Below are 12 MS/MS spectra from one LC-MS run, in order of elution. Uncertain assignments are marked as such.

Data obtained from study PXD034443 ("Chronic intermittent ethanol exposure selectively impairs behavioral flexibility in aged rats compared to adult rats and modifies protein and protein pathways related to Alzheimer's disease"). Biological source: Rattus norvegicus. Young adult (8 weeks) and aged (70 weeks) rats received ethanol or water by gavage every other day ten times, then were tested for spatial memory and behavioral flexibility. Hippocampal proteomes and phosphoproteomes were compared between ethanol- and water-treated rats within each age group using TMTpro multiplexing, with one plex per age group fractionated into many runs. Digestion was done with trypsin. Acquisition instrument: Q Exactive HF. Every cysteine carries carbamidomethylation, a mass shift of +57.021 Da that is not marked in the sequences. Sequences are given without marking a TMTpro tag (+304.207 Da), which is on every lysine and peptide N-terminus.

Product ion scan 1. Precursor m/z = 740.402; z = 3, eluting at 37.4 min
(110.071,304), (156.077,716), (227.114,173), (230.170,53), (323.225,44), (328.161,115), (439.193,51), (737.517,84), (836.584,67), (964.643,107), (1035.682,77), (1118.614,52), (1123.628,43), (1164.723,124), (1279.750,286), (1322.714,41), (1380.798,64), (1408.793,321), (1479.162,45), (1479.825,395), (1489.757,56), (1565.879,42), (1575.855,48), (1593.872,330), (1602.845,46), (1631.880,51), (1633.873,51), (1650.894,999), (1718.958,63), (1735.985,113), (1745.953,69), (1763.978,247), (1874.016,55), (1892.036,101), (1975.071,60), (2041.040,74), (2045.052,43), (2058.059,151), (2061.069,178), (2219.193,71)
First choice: KVQAEDEANGLQTAH
Conf.: 99%
Assignments: {"110.07": "Imm-H", "156.08": "y1+", "227.11": "y2+", "328.16": "y3+", "439.19": "y4-NH3+", "737.52": "b1+", "836.58": "b2+", "964.64": "b3+", "1035.68": "b4+", "1164.72": "b5+", "1279.75": "b6+", "1380.80": "a7+", "1408.79": "b7+", "1479.83": "b8+", "1565.88": "a9+", "1575.86": "b9-H2O+", "1593.87": "b9+", "1633.87": "b10-NH3+", "1650.89": "b10+", "1735.99": "a11+", "1745.95": "b11-H2O+", "1763.98": "b11+", "1874.02": "b12-H2O+", "1892.04": "b12+", "1975.07": "b13-H2O+", "2219.19": "precursor+"}

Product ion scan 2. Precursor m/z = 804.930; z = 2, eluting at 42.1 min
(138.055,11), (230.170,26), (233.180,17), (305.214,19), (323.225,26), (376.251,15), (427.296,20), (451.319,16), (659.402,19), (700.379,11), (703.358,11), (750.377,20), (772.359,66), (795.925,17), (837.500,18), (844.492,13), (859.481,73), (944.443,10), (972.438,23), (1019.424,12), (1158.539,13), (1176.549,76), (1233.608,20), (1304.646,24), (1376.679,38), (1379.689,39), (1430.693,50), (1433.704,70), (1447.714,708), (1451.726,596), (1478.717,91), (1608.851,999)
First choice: AMQDAEVSK with a sodium ion in place of a proton (+21.982 Da) (unlocalised)
Conf.: 40%
Assignments: {"305.21": "whole tag", "376.25": "b1+", "451.32": "y1+", "750.38": "b4+", "795.93": "precursor-H2O++", "859.48": "y5+", "944.44": "a6+", "972.44": "b6+", "1158.54": "b8+", "1233.61": "y8+", "1608.85": "precursor+"}

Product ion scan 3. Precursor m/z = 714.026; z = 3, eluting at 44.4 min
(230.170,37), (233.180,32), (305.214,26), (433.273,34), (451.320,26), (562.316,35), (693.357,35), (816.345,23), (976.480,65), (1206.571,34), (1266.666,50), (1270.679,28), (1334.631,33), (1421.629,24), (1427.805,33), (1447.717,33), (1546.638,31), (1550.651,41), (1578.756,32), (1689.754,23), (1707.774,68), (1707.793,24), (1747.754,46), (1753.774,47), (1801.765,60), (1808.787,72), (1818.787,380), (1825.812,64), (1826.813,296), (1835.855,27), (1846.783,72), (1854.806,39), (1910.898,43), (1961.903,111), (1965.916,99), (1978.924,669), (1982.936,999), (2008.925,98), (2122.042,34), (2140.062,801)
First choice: QEMLQTEGSQCAK with a sodium ion in place of a proton (+21.982 Da) (unlocalised)
Conf.: 40%
Assignments: {"305.21": "whole tag", "433.27": "b1+", "451.32": "y1+", "562.32": "b2+", "693.36": "b3+", "1206.57": "y8+", "1334.63": "y9+", "1447.72": "y10+", "1578.76": "y11+", "1689.75": "b12+", "1707.79": "y12+", "2140.06": "precursor+"}

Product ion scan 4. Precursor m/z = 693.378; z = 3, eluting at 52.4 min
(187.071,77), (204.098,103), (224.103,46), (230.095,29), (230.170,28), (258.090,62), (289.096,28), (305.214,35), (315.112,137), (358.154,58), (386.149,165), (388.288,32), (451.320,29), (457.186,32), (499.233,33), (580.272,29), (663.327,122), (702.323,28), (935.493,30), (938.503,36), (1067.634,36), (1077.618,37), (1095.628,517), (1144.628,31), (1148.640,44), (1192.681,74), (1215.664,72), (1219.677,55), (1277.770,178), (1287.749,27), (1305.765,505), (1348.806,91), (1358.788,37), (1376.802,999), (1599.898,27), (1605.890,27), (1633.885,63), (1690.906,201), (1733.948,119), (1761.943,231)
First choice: NEDKPIAPCGAIAN
Conf.: 99%
Assignments: {"187.07": "y2-NH3+", "204.10": "y2+", "230.10": "PC-CO internal", "258.09": "PC internal", "289.10": "CGA internal", "305.21": "whole tag", "315.11": "PCG internal", "386.15": "APCG internal", "499.23": "PCGAI internal", "663.33": "b3+", "702.32": "y7+", "1067.63": "a4+", "1077.62": "b4-H2O+", "1095.63": "b4+", "1192.68": "b5+", "1277.77": "a6+", "1287.75": "b6-H2O+", "1305.77": "b6+", "1348.81": "a7+", "1358.79": "b7-H2O+", "1376.80": "b7+", "1605.89": "a9+", "1633.89": "b9+", "1690.91": "b10+", "1733.95": "a11+", "1761.94": "b11+"}

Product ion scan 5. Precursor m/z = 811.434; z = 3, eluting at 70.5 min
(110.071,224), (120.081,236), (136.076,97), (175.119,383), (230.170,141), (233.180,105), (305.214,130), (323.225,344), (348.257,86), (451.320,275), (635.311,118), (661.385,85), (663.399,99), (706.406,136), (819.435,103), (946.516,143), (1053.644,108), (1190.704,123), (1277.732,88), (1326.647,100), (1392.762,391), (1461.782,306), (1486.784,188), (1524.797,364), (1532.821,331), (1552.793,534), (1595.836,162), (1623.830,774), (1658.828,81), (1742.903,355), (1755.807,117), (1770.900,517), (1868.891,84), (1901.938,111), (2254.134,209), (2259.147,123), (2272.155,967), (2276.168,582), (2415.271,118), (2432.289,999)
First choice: NELLGDAGNSSENQLIK with a sodium ion in place of a proton (+21.982 Da); the site is not settled
Conf.: 40%
Assignments: {"305.21": "whole tag", "451.32": "y1+", "661.39": "b3+", "946.52": "b6+", "1486.78": "y11+", "1658.83": "y13+", "1755.81": "b14+", "1868.89": "b15+", "2432.29": "precursor+"}

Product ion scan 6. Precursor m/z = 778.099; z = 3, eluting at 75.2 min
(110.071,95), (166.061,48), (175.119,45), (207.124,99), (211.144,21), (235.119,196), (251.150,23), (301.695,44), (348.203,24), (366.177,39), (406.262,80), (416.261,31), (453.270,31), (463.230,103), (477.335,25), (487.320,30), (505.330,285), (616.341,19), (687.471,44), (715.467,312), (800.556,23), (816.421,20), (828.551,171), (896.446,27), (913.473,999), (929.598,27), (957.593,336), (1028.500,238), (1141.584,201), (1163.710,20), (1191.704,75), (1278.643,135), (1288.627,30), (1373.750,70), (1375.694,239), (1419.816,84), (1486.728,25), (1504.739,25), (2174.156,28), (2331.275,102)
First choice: TVPLLEPHLDPEAAEQIR
Conf.: 99%
Assignments: {"110.07": "Imm-H", "175.12": "y1+", "207.12": "PH-CO internal", "211.14": "PL internal", "235.12": "PH internal", "251.15": "HL internal", "348.20": "PHL internal", "366.18": "HLD internal", "406.26": "b1+", "416.26": "y3+", "453.27": "PLLE internal", "463.23": "PHLD internal", "477.34": "a2+", "487.32": "b2-H2O+", "505.33": "b2+", "616.34": "y5+", "687.47": "a4+", "715.47": "b4+", "800.56": "a5+", "816.42": "y7+", "828.55": "b5+", "896.45": "y8-NH3+", "913.47": "y8+", "929.60": "a6+", "957.59": "b6+", "1028.50": "y9+", "1141.58": "y10+", "1163.71": "a8+", "1191.70": "b8+", "1278.64": "y11+", "1375.69": "y12+", "1419.82": "b10+", "1486.73": "y13-H2O+", "1504.74": "y13+"}

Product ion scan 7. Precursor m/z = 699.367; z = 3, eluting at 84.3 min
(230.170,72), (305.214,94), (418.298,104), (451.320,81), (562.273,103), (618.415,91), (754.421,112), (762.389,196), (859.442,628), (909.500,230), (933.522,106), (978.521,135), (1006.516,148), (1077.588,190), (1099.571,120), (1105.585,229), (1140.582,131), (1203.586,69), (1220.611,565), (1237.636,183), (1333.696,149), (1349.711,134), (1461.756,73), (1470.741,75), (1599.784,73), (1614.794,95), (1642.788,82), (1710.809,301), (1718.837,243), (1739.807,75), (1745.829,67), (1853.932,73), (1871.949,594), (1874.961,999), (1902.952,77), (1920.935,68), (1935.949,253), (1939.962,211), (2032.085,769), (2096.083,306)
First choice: not identified

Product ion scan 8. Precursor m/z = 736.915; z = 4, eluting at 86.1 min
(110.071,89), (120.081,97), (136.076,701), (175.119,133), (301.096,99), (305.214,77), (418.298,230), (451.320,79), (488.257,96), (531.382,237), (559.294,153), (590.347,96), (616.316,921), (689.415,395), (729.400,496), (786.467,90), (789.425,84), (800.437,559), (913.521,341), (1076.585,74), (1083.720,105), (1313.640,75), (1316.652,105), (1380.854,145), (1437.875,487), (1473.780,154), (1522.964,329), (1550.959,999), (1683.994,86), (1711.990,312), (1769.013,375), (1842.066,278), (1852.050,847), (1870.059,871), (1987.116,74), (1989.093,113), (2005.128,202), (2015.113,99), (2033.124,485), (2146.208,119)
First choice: LLPTVVRPAEGLCGTYLALGANGAAR
Conf.: 99%
Assignments: {"136.08": "Imm-Y", "175.12": "y1+", "305.21": "whole tag", "418.30": "b1+", "488.26": "y5+", "531.38": "b2+", "559.29": "y6+", "616.32": "y7+", "729.40": "y8+", "800.44": "y9+", "913.52": "y10+", "1076.59": "y11+", "1083.72": "b7+", "1380.85": "b10+", "1437.88": "b11+", "1522.96": "a12+", "1550.96": "b12+"}

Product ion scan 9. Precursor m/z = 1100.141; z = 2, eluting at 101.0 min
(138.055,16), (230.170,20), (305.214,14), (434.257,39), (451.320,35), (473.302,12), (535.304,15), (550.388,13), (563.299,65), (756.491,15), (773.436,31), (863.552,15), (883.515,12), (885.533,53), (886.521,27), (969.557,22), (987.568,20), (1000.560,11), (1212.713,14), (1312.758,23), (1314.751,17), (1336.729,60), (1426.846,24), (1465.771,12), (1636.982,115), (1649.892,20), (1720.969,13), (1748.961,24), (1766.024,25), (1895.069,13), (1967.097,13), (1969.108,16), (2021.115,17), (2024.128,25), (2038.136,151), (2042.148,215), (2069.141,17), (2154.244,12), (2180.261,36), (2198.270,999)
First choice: EEPILTLVDEAIVK + a sodium ion in place of a proton (+21.982 Da) (site open)
Conf.: 90%
Assignments: {"305.21": "whole tag", "434.26": "b1+", "451.32": "y1+", "535.30": "a2+", "550.39": "y2+", "563.30": "b2+", "773.44": "b4+", "863.55": "y5+", "883.52": "y13++", "886.52": "b5+", "969.56": "b6-H2O+", "987.57": "b6+", "1000.56": "y6+", "1212.71": "y8+", "1336.73": "b9+", "1426.85": "y10+", "1465.77": "b10+", "1636.98": "y12+", "1649.89": "b12+", "1720.97": "a13+", "1748.96": "b13+", "1766.02": "y13+"}

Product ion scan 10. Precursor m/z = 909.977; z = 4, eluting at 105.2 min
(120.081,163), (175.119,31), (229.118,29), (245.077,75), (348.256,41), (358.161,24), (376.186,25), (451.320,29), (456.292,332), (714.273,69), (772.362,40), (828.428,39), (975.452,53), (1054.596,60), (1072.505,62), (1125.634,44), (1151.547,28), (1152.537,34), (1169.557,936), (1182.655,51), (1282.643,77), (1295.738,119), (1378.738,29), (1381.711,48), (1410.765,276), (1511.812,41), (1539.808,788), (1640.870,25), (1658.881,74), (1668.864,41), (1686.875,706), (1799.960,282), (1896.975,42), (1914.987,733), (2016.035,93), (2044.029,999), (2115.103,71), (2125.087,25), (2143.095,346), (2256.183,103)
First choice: DRHDLIAGIDEFLDEVIVLPPGEW(+31.99)DPAIR
Conf.: 85%
Assignments: {"120.08": "Imm-F", "175.12": "y1+", "229.12": "DL internal", "245.08": "DE internal", "358.16": "IDE internal", "376.19": "FLD internal", "456.29": "y4+", "714.27": "PPGEW(+31.99)D internal", "772.36": "y6-NH3+", "828.43": "b4+", "975.45": "y8+", "1054.60": "b6+", "1072.51": "y9+", "1125.63": "b7+", "1151.55": "y10-H2O+", "1152.54": "y10-NH3+", "1169.56": "y10+", "1182.66": "b8+", "1282.64": "y11+", "1295.74": "b9+", "1381.71": "y12+", "1410.77": "b10+", "1511.81": "a11+", "1539.81": "b11+", "1658.88": "a12+", "1668.86": "b12-H2O+", "1686.88": "b12+", "1799.96": "b13+", "1896.98": "b14-H2O+", "1914.99": "b14+", "2016.04": "a15+", "2044.03": "b15+", "2115.10": "a16+", "2125.09": "b16-H2O+", "2143.10": "b16+", "2256.18": "b17+"}

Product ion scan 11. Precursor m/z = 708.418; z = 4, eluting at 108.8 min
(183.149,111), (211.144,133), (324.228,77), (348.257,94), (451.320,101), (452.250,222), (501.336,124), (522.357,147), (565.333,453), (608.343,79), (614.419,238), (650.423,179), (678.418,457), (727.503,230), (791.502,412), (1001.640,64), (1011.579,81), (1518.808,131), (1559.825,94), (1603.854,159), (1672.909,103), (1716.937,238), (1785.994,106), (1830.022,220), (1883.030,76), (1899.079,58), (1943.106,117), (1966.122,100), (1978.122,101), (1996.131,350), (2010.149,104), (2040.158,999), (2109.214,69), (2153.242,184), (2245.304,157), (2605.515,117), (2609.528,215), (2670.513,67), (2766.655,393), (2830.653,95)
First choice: M(+15.99)LILPLIISSLITGLSGLDAK and a calcium ion in place of two protons (+37.947 Da), position not fixed by the fragments
Conf.: 90%
Assignments: {"183.15": "LP-CO internal", "211.14": "LP internal", "324.23": "ILP internal", "451.32": "y1+", "452.25": "b1+", "501.34": "b2-CH4SO+", "522.36": "y2+", "565.33": "b2+", "614.42": "b3-CH4SO+", "650.42": "a3+", "678.42": "b3+", "727.50": "b4-CH4SO+", "791.50": "b4+", "1001.64": "b6+", "1011.58": "y17-H2O++", "1603.85": "y13+", "1716.94": "y14+", "1830.02": "y15+", "1943.11": "y16+", "2040.16": "y17+", "2153.24": "y18+", "2245.30": "b19-CH4SO+", "2830.65": "precursor+"}

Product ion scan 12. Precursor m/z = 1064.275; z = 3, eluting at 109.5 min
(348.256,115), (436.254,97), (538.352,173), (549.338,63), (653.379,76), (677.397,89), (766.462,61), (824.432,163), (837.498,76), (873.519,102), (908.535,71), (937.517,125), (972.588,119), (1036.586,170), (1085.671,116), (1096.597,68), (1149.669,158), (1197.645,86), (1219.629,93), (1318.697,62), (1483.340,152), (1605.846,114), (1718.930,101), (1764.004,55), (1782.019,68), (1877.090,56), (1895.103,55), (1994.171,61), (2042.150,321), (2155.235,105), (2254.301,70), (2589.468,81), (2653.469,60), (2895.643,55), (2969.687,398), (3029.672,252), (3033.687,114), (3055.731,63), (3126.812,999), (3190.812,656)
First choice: not identified